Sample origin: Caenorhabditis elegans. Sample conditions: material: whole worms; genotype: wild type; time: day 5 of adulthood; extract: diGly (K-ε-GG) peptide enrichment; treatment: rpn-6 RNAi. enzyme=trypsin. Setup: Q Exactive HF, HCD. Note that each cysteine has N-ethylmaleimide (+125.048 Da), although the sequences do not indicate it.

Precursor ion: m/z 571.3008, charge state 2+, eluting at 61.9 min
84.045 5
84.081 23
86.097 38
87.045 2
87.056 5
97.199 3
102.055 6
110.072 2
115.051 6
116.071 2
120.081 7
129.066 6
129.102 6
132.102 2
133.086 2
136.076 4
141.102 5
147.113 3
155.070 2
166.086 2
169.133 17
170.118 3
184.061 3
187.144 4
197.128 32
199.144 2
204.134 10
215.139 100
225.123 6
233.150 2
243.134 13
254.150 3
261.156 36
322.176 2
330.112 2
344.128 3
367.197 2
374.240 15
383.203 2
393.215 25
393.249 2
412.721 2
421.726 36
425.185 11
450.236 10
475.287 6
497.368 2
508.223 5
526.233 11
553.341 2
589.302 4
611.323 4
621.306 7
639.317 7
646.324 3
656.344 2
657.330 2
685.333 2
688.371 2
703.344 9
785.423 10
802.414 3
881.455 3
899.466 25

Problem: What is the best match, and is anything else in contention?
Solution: EIPVCTLKN
Estimated probability: 99%

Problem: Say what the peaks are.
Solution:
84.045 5 immonium E-H2O
84.081 23 immonium K-NH3
86.097 38 immonium L/I
87.045 2 ?
87.056 5 immonium N
97.199 3 ?
102.055 6 a1
110.072 2 ?
115.051 6 y1-H2O
116.071 2 ?
120.081 7 ?
129.066 6 ?
129.102 6 ?
132.102 2 ?
133.086 2 ?
136.076 4 ?
141.102 5 ?
147.113 3 ?
155.070 2 ?
166.086 2 ?
169.133 17 internal PV-CO
170.118 3 ?
184.061 3 ?
187.144 4 ?
197.128 32 internal PV
199.144 2 ?
204.134 10 ?
215.139 100 a2
225.123 6 b2-H2O
233.150 2 ?
243.134 13 b2
254.150 3 ?
261.156 36 y2
322.176 2 b3-H2O
330.112 2 internal CT
344.128 3 ?
367.197 2 ?
374.240 15 y3
383.203 2 ?
393.215 25 ?
393.249 2 ?
412.721 2 ?
421.726 36 ?
425.185 11 internal PVC
450.236 10 y7^2
475.287 6 y4
497.368 2 ?
508.223 5 ?
526.233 11 internal PVCT
553.341 2 ?
589.302 4 ?
611.323 4 ?
621.306 7 ?
639.317 7 internal PVCTL
646.324 3 ?
656.344 2 ?
657.330 2 ?
685.333 2 y5-H2O
688.371 2 ?
703.344 9 y5
785.423 10 ?
802.414 3 y6
881.455 3 ?
899.466 25 y7

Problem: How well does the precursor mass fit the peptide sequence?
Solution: The theoretical value, m/z 571.2997, yields a relative error of +1.9 ppm.

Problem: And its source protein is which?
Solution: E1 ubiquitin-activating enzyme (uba-1, Q27481), residues 677 to 685.